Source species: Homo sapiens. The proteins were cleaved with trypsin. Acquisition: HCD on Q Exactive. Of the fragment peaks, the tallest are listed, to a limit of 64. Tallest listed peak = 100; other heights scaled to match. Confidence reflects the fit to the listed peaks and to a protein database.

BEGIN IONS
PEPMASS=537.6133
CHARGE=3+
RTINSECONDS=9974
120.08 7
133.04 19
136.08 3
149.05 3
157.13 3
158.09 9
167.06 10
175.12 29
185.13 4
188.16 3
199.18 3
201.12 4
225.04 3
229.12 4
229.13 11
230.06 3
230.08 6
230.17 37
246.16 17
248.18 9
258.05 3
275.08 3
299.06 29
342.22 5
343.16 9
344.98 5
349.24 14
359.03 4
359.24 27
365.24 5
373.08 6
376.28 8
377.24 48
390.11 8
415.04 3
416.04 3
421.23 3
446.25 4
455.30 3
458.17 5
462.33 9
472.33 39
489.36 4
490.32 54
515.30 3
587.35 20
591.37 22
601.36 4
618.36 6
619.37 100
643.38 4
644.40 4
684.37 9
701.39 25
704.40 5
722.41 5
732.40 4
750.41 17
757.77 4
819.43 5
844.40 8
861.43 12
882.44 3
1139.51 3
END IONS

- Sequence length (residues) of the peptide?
  Residue count: 11.

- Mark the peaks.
  120.08,immonium F
133.04,immonium C(cam)
157.13,internal-LA-CO
158.09,y1-NH3
175.12,y1
185.13,internal-LA
201.12,internal-DL-CO
229.12,internal-DL
229.13,y2-NH3
230.08,internal-ND
230.17,cleaved tag
246.16,y2
275.08,internal-C[Carbamidomethyl]N
342.22,y3-NH3
343.16,internal-NDL
349.24,a1
359.24,y3
377.24,b1
390.11,internal-C[Carbamidomethyl]ND
455.30,y4-NH3
462.33,a2
472.33,y4
490.32,b2
587.35,y5
591.37,a3
601.36,b3-H2O
619.37,b3
684.37,y6-NH3
701.39,y6
722.41,a4
732.40,b4-H2O
750.41,b4
844.40,y7-NH3
861.43,y7
1139.51,b7

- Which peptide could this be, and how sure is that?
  {"[TMT6plex]-FLEMC[Carbamidomethyl]NDLLAR": 0.99}

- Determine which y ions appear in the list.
  y1, y2, y3, y4, y5, y6 and y7.

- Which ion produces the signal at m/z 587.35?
  m/z 587.35 corresponds to y5, i.e. the last 5 residues (DLLAR), charge 1+.

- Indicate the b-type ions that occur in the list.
  b1, b2, b3, b4 and b7.